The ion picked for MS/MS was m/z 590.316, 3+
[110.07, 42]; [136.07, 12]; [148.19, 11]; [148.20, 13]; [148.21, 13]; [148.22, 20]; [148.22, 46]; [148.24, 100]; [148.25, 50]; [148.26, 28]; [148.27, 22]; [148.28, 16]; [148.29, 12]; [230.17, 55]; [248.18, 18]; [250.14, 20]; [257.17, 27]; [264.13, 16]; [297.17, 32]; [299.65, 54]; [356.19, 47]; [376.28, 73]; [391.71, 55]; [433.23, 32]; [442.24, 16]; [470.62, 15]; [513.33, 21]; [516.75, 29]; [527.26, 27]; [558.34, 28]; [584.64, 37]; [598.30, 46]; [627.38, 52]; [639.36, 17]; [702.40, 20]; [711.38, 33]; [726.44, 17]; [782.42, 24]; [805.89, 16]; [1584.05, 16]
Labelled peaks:
y1+ +K[+229.1629] 376.28
y2+ +H 513.33
y2++ 257.17
y3+ +N 627.38
y4+ +V 726.44
b2+ +[+229.1629]-C[+57.0215]H 527.26
b2++ 264.13
b3+ +A 598.30
b3++ 299.65
b4+ +L 711.38
b4++ 356.19
b5+ +A 782.42
b5++ 391.71
b6++ +T 442.24
b6-H2O++ 433.23
prec-NH3+++ 584.64
immonium H 110.07
whole tag 230.17
Sequence: [+229.1629]-C[+57.0215]HALATC[+57.0215]VNHK[+229.1629] - high
Modified residues: a TMT 6/10/11-plex tag on the N-terminus, carbamidomethylation on C1, carbamidomethylation on C7 and a TMT 6/10/11-plex tag on K11
Calculated monoisotopic mass: 1767.9278 Da
Matched intensity: 55%
Bonds covered: 9 of 10
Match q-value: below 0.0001
Protein match: Uromodulin (UMOD, A0ABI7Z939)

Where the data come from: The sample is from Felis catus. The sample: material: kidney medulla. The enzyme used for digestion was trypsin. Measured on Orbitrap Fusion Lumos.